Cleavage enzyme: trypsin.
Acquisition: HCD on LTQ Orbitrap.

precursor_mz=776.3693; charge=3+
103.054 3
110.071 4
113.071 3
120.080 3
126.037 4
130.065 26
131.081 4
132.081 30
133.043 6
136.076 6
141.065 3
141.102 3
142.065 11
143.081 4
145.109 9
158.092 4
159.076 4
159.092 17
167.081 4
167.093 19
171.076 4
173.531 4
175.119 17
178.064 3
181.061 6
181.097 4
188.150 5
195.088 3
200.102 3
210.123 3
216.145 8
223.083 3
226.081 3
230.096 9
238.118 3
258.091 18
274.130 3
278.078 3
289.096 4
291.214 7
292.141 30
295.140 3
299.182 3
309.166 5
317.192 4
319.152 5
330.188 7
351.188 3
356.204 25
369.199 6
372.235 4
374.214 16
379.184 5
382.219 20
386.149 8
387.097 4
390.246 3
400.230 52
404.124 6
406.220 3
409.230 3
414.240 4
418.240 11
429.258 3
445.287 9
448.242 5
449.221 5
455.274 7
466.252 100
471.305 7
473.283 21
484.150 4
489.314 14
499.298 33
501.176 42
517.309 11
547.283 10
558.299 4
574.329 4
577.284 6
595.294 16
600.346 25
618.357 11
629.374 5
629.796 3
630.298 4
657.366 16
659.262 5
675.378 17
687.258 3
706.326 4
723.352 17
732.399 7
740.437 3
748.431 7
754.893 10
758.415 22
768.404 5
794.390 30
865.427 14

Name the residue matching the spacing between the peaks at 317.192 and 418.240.
gap=101.048; residue=threonine (T); residue mass=101.048

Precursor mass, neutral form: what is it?
First m/z − 1.00728, then × 3: 2326.086 Da.

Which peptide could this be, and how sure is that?
[iTRAQ4plex]-ATTVTGTPC[Carbamidomethyl]QDWAAQEPH[Carbamidomethyl]R
Chance of being right: 90%

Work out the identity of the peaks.
175.119: y(1), 369.199: y(2), 466.252: y(3), 595.294: y(4), 723.352: y(5), 794.390: y(6), 865.427: y(7), 216.145: b(1), 317.192: b(2), 418.240: b(3), 517.309: b(4), 618.357: b(5), 675.378: b(6), 158.092: y(1)-NH3, 351.188: y(2)-H2O, 448.242: y(3)-H2O, 449.221: y(3)-NH3, 577.284: y(4)-H2O, 706.326: y(5)-NH3, 299.182: b(2)-H2O, 400.230: b(3)-H2O, 499.298: b(4)-H2O, 600.346: b(5)-H2O, 657.366: b(6)-H2O, 758.415: b(7)-H2O, 188.150: a(1), 390.246: a(3), 489.314: a(4), 131.081: TG-CO internal, 141.065: TG-H2O internal, 143.081: AA internal, 159.076: TG internal, 200.102: AQ internal, 230.096: PC[Carbamidomethyl]-CO internal, 258.091: PC[Carbamidomethyl] internal, 289.096: C[Carbamidomethyl]Q internal, 292.141: PH[Carbamidomethyl] internal, 386.149: PC[Carbamidomethyl]Q internal, 404.124: C[Carbamidomethyl]QD internal, 501.176: PC[Carbamidomethyl]QD internal, 687.258: PC[Carbamidomethyl]QDW internal, 110.071: Imm-H, 133.043: Imm-C(cam), 159.092: Imm-W, 145.109: cleaved tag

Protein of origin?
Plasminogen (PLG, P00747), residues 494 to 512.

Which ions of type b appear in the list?
b1, b2, b3, b4, b5 and b6.

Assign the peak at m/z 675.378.
The ion b(6) gives the peak at m/z 675.378; it corresponds to the first 6 residues (ATTVTG), charge 1+.